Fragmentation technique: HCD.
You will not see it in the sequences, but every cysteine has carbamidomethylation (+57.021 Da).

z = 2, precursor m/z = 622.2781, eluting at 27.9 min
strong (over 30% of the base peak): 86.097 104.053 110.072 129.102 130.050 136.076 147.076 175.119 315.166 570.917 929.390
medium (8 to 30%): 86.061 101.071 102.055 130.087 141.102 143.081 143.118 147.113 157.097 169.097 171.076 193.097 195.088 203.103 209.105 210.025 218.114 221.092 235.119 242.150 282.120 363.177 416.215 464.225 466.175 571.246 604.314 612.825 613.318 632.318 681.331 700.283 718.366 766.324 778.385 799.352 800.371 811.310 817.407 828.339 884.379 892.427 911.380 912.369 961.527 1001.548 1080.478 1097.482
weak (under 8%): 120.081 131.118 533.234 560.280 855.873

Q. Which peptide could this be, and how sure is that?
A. YGMNPHQTPAQ
Estimated confidence: secure, 99%
Next best: none close

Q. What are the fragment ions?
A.
101.07	imm. Q
104.05	imm. M
110.07	imm. H
130.05	y1-NH3
136.08	imm. Y
141.10	internal-PA-CO
147.08	y1
169.10	internal-PA
193.10	a2
218.11	y2
221.09	b2
235.12	internal-PH
315.17	y3
363.18	internal-PHQ
416.22	y4
464.23	internal-PHQT
466.18	b4
632.32	internal-PHQTPA
681.33	y6
700.28	b6
778.39	y7
828.34	b7
892.43	y8
911.38	b8-H2O
912.37	b8-NH3
929.39	b8
1097.48	b10